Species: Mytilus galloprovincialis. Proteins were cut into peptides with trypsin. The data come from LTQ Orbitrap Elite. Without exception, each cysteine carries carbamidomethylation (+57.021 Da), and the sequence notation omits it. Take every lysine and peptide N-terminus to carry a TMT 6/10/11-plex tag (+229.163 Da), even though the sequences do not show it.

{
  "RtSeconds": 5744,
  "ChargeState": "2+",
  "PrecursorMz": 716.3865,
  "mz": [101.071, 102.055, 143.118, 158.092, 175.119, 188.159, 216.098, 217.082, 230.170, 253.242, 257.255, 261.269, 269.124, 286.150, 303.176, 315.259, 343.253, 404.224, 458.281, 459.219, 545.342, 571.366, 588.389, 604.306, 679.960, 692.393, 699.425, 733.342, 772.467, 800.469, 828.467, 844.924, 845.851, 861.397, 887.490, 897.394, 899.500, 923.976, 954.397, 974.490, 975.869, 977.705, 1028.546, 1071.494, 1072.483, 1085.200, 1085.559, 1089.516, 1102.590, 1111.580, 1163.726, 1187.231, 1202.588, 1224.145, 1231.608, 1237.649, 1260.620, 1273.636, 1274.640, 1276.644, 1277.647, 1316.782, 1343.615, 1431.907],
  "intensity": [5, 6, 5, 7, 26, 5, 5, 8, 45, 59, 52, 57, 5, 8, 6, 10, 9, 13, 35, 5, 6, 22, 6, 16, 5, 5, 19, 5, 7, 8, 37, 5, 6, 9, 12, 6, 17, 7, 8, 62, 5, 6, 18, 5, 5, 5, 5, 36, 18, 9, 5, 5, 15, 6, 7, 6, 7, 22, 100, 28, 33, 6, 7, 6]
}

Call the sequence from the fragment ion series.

Neutral precursor mass: 1430.758 Da, from m/z 716.3865 at charge 2+.

y ions, from the C-terminus, starting at water plus a proton (19.018):
y1 175.119: +156.101 = R
y2 303.176: +128.057 = Q
y3 404.224: +101.048 = T
y5 604.306: +200.082 = possibly A + E (order not shown)
y6 733.342: +129.036 = E
y7 861.397: +128.055 = Q
y8 974.490: +113.093 = L/I
y9 1089.516: +115.026 = D
Last y ion to MH+: 342.25 = L/I with the terminal +229.16

b ladder (N-terminus first), start = proton (1.007):
b1 343.253: +342.246 = L/I with the terminal +229.16
b2 458.281: +115.028 = D
b3 571.366: +113.085 = L/I
b4 699.425: +128.059 = Q
b5 828.467: +129.042 = E
b6 899.500: +71.033 = A
b7 1028.546: +129.046 = E
What remains between the final b ion and the whole peptide (MH+, less water)? 385.21 = a gap (residues unknown)

The peptide in the match is IDLQEAETQR, at 1430.757 Da by calculation. The steps do not tell L from I, so the letters chosen there are not shown by the ladders.

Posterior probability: 0.99
Fragment annotation: 101.071 -> immonium Q, 102.055 -> immonium E, 158.092 -> y1-NH3, 175.119 -> y1, 230.170 -> tag ion, 286.150 -> y2-NH3, 303.176 -> y2, 315.259 -> a1, 343.253 -> b1, 404.224 -> y3, 458.281 -> b2, 571.366 -> b3, 604.306 -> y5, 699.425 -> b4, 733.342 -> y6, 800.469 -> a5, 828.467 -> b5, 861.397 -> y7, 899.500 -> b6, 974.490 -> y8, 1028.546 -> b7, 1072.483 -> y9-NH3, 1089.516 -> y9, 1111.580 -> b8-H2O